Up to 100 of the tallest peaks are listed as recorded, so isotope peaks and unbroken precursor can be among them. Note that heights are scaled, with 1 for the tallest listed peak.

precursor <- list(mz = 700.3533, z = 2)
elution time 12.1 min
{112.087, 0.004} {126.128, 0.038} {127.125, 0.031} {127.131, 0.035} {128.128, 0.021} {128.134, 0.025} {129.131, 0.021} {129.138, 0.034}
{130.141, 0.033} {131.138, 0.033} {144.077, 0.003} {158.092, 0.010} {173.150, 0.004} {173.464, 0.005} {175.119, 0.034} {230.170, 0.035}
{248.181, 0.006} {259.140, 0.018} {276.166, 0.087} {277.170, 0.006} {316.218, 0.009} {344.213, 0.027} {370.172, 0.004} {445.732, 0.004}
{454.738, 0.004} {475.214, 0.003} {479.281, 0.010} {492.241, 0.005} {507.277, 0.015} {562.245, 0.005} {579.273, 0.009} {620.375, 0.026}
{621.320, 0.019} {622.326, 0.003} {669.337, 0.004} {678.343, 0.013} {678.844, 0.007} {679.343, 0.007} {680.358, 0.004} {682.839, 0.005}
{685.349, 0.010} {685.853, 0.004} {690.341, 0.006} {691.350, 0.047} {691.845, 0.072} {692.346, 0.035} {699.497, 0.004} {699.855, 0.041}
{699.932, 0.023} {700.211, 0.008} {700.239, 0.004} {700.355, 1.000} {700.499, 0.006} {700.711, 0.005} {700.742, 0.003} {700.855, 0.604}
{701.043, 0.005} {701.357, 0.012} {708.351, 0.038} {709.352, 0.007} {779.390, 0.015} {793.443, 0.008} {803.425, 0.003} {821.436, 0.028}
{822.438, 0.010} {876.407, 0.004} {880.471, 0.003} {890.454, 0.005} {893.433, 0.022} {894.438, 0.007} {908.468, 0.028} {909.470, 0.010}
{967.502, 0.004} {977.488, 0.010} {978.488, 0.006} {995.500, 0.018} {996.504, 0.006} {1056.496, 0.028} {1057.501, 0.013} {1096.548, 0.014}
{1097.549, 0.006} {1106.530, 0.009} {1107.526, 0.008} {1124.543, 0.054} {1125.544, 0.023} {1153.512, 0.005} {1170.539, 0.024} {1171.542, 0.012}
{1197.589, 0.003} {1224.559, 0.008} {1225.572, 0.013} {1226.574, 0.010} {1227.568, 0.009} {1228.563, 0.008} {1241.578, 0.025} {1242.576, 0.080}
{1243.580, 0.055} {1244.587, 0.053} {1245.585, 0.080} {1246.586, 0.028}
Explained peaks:
- immonium R-NH3, 112.087
- tag reporter, 126.128
- tag reporter, 127.125
- tag reporter, 127.131
- tag reporter, 128.128
- tag reporter, 128.134
- tag reporter, 129.131
- tag reporter, 129.138
- tag reporter, 130.141
- tag reporter, 131.138
- y1-NH3, 158.092
- y1, 175.119
- tag ion, 230.170
- y2-NH3, 259.140
- y2, 276.166
- y2 isotope, 277.170
- a1, 316.218
- b1, 344.213
- y4-NH3, 475.214
- a2, 479.281
- y4, 492.241
- b2, 507.277
- y5-NH3, 562.245
- y5, 579.273
- b3, 621.320
- b3 isotope, 622.326
- a4, 680.358
- b4-H2O, 690.341
- p-H2O²⁺, 691.350
- p-NH3²⁺, 691.845
- p-NH3²⁺ isotope, 692.346
- p²⁺, 700.355
- b4, 708.351
- b4 isotope, 709.352
- y7, 779.390
- a5, 793.443
- b5-H2O, 803.425
- b5, 821.436
- b5 isotope, 822.438
- y8-NH3, 876.407
- a6, 880.471
- b6-H2O, 890.454
- y8, 893.433
- y8 isotope, 894.438
- b6, 908.468
- b6 isotope, 909.470
- a7, 967.502
- b7-H2O, 977.488
- b7-H2O isotope, 978.488
- b7, 995.500
- b7 isotope, 996.504
- y9, 1056.496
- y9 isotope, 1057.501
- a8, 1096.548
- a8 isotope, 1097.549
- b8-H2O, 1106.530
- b8-H2O isotope, 1107.526
- b8, 1124.543
- b8 isotope, 1125.544
Ranking:
  [TMT6plex]-NYNSLSSETR [99%]
PTMs: a TMT 6/10/11-plex tag on the N-terminus
Mass error: -1.5 ppm
Bonds covered: 9 of 9
Organism: Chaetomium thermophilum
Precursor neutral mass: 1398.692 Da

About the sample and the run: Origin (species): Thermochaetoides thermophila. Mycelium ground in liquid nitrogen, phenol extraction, trypsin digestion, TMT-10plex labelling, high-pH reversed-phase fractionation; HILIC glycopeptide enrichment with PNGase F deglycosylation; nanoLC-MS/MS data-dependent acquisition on Orbitrap. Protein cleavage by trypsin. Fragmentation: HCD; instrument: Q Exactive Plus.